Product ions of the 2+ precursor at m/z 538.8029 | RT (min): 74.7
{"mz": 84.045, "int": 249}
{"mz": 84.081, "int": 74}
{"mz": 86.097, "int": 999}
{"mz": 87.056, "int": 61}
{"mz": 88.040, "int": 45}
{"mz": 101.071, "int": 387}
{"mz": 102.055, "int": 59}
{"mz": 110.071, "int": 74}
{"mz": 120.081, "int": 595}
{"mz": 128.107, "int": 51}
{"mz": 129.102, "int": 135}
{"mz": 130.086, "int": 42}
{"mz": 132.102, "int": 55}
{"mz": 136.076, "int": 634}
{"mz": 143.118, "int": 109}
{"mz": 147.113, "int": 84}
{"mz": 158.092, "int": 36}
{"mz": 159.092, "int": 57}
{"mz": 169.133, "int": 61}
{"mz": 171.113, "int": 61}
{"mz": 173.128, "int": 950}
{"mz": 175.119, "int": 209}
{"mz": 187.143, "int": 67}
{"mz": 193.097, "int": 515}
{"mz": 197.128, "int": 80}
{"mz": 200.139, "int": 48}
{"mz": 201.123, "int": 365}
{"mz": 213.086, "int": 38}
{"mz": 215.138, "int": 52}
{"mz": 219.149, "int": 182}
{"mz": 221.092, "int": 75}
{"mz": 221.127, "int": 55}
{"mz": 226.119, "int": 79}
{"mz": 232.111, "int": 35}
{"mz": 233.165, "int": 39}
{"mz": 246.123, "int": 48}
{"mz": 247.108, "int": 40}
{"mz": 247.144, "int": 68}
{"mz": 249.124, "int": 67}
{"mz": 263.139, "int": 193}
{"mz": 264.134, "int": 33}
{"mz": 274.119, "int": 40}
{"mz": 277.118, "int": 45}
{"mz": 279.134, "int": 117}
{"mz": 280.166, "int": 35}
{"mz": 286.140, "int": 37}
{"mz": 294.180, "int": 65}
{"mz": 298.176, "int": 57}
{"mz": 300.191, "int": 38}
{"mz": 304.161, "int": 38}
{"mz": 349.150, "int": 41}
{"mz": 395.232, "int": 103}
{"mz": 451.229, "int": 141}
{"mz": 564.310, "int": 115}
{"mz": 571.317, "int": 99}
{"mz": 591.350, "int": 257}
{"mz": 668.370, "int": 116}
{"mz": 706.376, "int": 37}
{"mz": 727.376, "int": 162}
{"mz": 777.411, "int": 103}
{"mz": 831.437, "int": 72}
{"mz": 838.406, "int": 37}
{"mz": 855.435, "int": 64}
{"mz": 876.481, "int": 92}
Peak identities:
- y1 +K, 147.113
- y2 +F, 294.180
- y3 +T, 395.232
- y5 +PV, 591.350
- y6 +D, 706.376
- y7 +A, 777.411
- y8 +V, 876.481
- b2 +SI, 201.123
- b3 +V, 300.191
- y1-H2O, 129.102
- y1-NH3, 130.086
- a2, 173.128
- internal VA-CO, 143.118
- internal PV-CO, 169.133
- internal VA, 171.113
- internal PV, 197.128
- internal DP, 213.086
- internal TF-CO, 221.127
- internal TF, 249.124
- internal PVT-H2O, 280.166
- internal VAD, 286.140
- internal PVT, 298.176
- imm. K-NH3, 84.081
- imm. L/I, 86.097
- imm. D, 88.040
- imm. F, 120.081
Proposed peptides:
1. SIVADPVTFK, very high
Mods: none; Elemental formula: C50H81N11O15; Calculated monoisotopic mass: 1075.5914 Da; Share of listed intensity explained: 51%
Probable co-eluting peptide: GYQYIFER (2+, m/z 538.26): y1 175.119, b2 221.092, y2 304.161, b3 349.150, y3 451.229, y4 564.310, y5 727.376, y6 855.435

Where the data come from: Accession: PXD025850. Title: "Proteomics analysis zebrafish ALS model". The sample is from Danio rerio. Conditions of this sample: material: whole larvae; time: 6 days post fertilization. Enzyme used for proteolysis: trypsin. Instrument of acquisition: Q Exactive.